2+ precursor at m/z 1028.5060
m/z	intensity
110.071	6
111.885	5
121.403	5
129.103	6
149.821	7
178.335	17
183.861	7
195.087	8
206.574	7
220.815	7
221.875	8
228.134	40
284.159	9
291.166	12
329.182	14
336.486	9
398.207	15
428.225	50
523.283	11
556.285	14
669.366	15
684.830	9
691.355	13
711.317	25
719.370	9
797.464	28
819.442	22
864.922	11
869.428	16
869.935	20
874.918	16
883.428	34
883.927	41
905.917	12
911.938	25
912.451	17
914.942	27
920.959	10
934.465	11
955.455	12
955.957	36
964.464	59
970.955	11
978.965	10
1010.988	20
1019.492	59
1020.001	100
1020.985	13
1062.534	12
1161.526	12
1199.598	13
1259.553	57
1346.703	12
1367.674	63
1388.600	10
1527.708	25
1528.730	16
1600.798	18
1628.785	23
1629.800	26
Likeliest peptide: VQTSLC[Carbamidomethyl]PAHQDKLQHGSK, carrying a sodium ion in place of a proton (+21.982 Da) at an undetermined site
Confidence in the match: 0.90
Source protein: Semenogelin-1 (SEMG1, P04279)
Observed mass: 2054.997 Da
Fragment annotation:
1020.001 precursor-NH3++
1367.674 y12
1019.492 precursor-H2O++
1259.553 b11
428.225 y4
883.927 b15++ isotope
228.134 b2
883.428 b15++
797.464 y7
914.942 y16++
1629.800 b14 isotope
911.938 b16++
1527.708 y13
1628.785 b14
1600.798 a14
874.918 b15-NH3++
669.366 y6
398.207 b4-H2O
556.285 y5
329.182 b3
1199.598 y10
955.455 b17++
291.166 y3
1062.534 y9
934.465 y8
978.965 y17++
195.087 internal-HG
129.103 y1-H2O
110.071 immonium H

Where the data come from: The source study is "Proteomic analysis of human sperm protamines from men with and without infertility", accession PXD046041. Source species: Homo sapiens. The sample: material: sperm; extract: acid-extracted protamines, gel bands of protamine 1 and 2. Proteolysis was carried out with trypsin. The mass spectrometer used for acquisition was Orbitrap Fusion Lumos.